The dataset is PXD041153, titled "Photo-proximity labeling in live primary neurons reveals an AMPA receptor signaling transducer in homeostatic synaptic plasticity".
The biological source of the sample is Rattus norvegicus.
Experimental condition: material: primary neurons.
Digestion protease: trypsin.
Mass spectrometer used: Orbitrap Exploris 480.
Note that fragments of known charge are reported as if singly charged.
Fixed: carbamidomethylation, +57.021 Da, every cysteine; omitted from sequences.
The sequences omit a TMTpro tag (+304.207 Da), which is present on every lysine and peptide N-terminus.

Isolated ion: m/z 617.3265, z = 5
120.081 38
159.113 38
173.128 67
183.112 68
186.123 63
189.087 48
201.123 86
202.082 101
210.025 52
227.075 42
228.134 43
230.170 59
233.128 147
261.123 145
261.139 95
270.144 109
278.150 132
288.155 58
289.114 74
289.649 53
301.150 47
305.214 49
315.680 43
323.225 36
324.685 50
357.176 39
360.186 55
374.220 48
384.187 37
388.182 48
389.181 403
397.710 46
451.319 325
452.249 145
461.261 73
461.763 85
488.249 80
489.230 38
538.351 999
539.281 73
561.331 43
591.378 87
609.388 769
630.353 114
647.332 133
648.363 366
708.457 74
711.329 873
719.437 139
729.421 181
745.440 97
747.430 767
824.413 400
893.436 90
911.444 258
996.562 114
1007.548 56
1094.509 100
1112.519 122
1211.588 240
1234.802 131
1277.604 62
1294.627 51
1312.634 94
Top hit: M[+15.9949]SGDLSSNVTVSVTSSTISSNVASK
Confidence: 0.99
Other candidates: none
Precursor mass error: -1.2 ppm; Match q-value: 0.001; Protein: Keratin, type II cytoskeletal 2 epidermal (KRT2, P35908); Species: Homo sapiens
Marked peaks:
- 173.128: internal LS-CO
- 183.112: internal LS-H2O
- 189.087: internal TS
- 201.123: internal LS
- 202.082: internal SN
- 270.144: internal LSS-H2O
- 288.155: internal LSS
- 289.114: internal SSN
- 301.150: internal SNV
- 305.214: whole tag
- 388.182: internal SSNV
- 451.319: y1
- 452.249: b1
- 538.351: y2
- 539.281: b2
- 591.378: y3-H2O
- 609.388: y3
- 647.332: b4-CH4SO
- 708.457: y4
- 711.329: b4
- 824.413: b5
- 893.436: b6-H2O
- 911.444: b6
- 996.562: y7
- 1094.509: b8-H2O
- 1112.519: b8
- 1211.588: b9
- 1294.627: b10-H2O
- 1312.634: b10